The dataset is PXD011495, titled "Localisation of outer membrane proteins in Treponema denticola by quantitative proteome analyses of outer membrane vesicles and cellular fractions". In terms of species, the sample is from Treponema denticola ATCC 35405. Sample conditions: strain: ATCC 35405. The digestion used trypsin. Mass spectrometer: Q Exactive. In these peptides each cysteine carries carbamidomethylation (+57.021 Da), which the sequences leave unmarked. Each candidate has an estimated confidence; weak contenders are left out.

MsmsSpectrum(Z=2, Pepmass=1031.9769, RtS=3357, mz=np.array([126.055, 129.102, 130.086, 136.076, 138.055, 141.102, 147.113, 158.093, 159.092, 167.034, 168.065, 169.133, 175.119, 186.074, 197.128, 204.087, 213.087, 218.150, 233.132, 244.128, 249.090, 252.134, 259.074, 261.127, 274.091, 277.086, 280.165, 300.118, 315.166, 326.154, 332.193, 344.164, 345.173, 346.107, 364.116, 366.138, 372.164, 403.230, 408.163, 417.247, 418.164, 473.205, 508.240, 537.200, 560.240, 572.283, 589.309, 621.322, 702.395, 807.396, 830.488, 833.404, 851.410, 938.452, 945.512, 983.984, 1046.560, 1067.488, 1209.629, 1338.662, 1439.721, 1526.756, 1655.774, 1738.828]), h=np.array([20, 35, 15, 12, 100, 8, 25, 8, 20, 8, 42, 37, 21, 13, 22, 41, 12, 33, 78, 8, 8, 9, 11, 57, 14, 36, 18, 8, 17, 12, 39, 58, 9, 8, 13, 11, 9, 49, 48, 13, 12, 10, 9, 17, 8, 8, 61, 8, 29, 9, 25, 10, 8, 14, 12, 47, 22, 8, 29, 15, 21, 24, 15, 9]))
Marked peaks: y1-H2O 129.102 | y1-NH3 130.086 | Y immonium 136.076 | y1 147.113 | W immonium 159.092 | b2-CH4SO 197.128 | y2 218.150 | a2 233.132 | internal DK 244.128 | internal M[+15.9949]E-CO 249.090 | internal M[+15.9949]E-H2O 259.074 | b2 261.127 | internal M[+15.9949]E 277.086 | y3-NH3 315.166 | y3 332.193 | b3-CH4SO 344.164 | internal M[+15.9949]ES-H2O 346.107 | internal M[+15.9949]ES 364.116 | internal WAN 372.164 | y4 403.230 | b3 408.163 | b4-CH4SO 473.205 | internal YTDK 508.240 | b4 537.200 | b5-CH4SO 560.240 | y5-NH3 572.283 | y5 589.309 | y6 702.395 | y7 830.488 | y8 945.512 | y9 1046.560 | y10 1209.629 | y11 1338.662 | y12 1439.721 | y13 1526.756 | y14 1655.774 | y15-CH4SO 1738.828
Possible identities:
1. M[+15.9949]LM[+15.9949]ESTEYTDKLWANAK 99%
Bond coverage: 15 of 16; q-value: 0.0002; Source protein: 8-amino-7-oxononanoate synthase (TDE_2194, Q73KM3); Location: 289-305; Protein's organism: Treponema denticola; Residues the ladder does not order: M1-L2